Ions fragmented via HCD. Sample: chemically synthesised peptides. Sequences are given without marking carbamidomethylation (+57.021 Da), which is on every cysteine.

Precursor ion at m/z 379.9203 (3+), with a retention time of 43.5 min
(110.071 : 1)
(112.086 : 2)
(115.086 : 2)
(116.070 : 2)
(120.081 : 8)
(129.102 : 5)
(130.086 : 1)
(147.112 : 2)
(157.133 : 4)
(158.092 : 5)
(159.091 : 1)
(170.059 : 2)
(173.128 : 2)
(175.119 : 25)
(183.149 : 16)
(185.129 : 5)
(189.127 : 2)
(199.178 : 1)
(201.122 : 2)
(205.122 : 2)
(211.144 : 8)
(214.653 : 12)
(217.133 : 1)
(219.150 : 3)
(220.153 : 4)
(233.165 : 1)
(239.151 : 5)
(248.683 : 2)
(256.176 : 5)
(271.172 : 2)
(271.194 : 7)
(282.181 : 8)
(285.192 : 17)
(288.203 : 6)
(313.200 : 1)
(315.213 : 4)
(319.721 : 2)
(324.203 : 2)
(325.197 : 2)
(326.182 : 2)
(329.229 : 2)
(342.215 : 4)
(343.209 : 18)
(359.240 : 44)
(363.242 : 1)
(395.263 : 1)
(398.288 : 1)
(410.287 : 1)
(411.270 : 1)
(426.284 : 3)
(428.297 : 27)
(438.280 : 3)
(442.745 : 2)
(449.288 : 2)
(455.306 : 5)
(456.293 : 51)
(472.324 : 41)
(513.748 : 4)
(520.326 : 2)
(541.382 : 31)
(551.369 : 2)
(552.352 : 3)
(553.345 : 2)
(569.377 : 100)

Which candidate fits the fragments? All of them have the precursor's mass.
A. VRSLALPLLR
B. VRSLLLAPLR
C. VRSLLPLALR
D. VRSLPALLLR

Answer: C
How many b and y ions match? 5 for A, 7 for B, 9 for C and 6 for D.

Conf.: firm, 99%
Annotation: 112.086 (R-NH3 immonium) | 120.081 (b2-NH3(2+)) | 157.133 (LA-CO internal) | 158.092 (y1-NH3) | 173.128 (SL-CO internal) | 175.119 (y1) | 183.149 (LP-CO internal) | 185.129 (LA internal) | 201.122 (SL internal) | 211.144 (LP internal) | 239.151 (b2-NH3) | 256.176 (b2) | 282.181 (PLA internal) | 285.192 (b5(2+)) | 288.203 (y2) | 315.213 (a3) | 325.197 (b3-H2O) | 326.182 (b3-NH3) | 342.215 (y3-NH3) | 343.209 (b3) | 359.240 (y3) | 395.263 (LPLA internal) | 428.297 (a4) | 438.280 (b4-H2O) | 456.293 (b4) | 472.324 (y4) | 541.382 (a5) | 551.369 (b5-H2O) | 552.352 (b5-NH3) | 569.377 (b5)